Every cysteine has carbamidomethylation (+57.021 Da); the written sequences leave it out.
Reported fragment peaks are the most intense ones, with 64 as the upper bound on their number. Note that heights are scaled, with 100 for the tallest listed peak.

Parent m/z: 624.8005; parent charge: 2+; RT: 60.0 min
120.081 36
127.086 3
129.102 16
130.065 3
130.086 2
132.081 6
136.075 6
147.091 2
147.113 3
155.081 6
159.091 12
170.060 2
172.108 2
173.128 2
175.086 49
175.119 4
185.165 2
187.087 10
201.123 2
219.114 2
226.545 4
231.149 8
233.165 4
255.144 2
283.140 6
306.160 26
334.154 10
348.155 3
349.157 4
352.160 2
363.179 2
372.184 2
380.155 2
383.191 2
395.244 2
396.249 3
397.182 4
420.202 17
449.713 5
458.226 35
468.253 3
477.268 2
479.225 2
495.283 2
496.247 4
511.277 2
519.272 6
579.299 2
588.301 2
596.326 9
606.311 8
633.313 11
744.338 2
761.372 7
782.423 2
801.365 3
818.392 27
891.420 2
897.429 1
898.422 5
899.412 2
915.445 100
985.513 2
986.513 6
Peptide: FWPGQNVGMGR
Estimated probability: 0.99
Also possible: nothing close
Modifications: none
Bond coverage: 8 of 10
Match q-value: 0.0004
Protein: Large ribosomal subunit protein bL27 (Ferpe_0093, H9U9R2)
Species: Fervidobacterium pennivorans
Observed mass: 1247.586 Da
Ions assigned:
- 175.12: y1
- 363.18: y3
- 420.20: y4
- 519.27: y5
- 633.31: y6
- 761.37: y7
- 818.39: y8
- 915.45: y9
- 458.23: y9²⁺
- 334.15: b2
- 744.34: y7-NH3
- 801.37: y8-NH3
- 898.42: y9-NH3
- 449.71: y9-NH3²⁺
- 306.16: a2
- 127.09: PG-CO internal
- 155.08: PG internal
- 283.14: PGQ internal
- 397.18: PGQN internal
- 120.08: imm F
- 159.09: imm W

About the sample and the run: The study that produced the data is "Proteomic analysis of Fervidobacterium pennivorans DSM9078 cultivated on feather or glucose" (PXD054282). Sampled organism(s): Fervidobacterium pennivorans DSM 9078. Conditions of this sample: strain: DSM 9078; genome: CP003260. Digestion of the proteins employed trypsin. The peptides were measured on Orbitrap Exploris 480.